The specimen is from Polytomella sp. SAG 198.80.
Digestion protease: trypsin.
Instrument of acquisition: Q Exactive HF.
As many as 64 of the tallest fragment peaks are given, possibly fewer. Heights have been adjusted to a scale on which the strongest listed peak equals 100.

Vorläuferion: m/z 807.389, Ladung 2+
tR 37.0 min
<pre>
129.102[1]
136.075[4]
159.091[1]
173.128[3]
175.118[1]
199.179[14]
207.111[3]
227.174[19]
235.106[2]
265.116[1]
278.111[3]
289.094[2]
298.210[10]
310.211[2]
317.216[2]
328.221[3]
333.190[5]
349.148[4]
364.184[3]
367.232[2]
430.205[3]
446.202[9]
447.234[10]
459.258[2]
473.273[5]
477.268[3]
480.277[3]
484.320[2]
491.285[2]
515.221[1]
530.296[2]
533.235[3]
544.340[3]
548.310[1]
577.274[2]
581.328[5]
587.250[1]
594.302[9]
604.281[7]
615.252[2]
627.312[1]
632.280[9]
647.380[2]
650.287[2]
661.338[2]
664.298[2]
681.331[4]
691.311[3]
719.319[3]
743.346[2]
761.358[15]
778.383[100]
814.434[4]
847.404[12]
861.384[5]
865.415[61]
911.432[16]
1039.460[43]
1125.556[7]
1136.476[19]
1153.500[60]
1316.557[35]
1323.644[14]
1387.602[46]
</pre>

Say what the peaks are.
y2	333.19
y3	447.23
y4	594.30
y5	681.33
y6	778.38
y7	865.42
y8	1039.46
y9	1153.50
y10	1316.56
y11	1387.60
b2	227.17
b3	298.21
y1-H2O	129.10
y3-NH3	430.21
y4-NH3	577.27
y5-NH3	664.30
y6-NH3	761.36
y7-H2O	847.40
y9-NH3	1136.48
a2	199.18
int(AY-CO)	207.11
int(AY)	235.11
int(YN)	278.11
int(NC[Propionamide])	289.09
int(AYN)	349.15
int(PSFN)	446.20
int(PSFNW)	632.28
Y immonium	136.08
W immonium	159.09

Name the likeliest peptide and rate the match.
LLAYNC[Propionamide]SPSFNWK (highly likely)

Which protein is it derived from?
Isocitrate lyase (PPAR00522_LOCUS6381, A0A7S0YDB3, Polytomella parva), residues 71 to 83.

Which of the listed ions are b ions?
b2 and b3.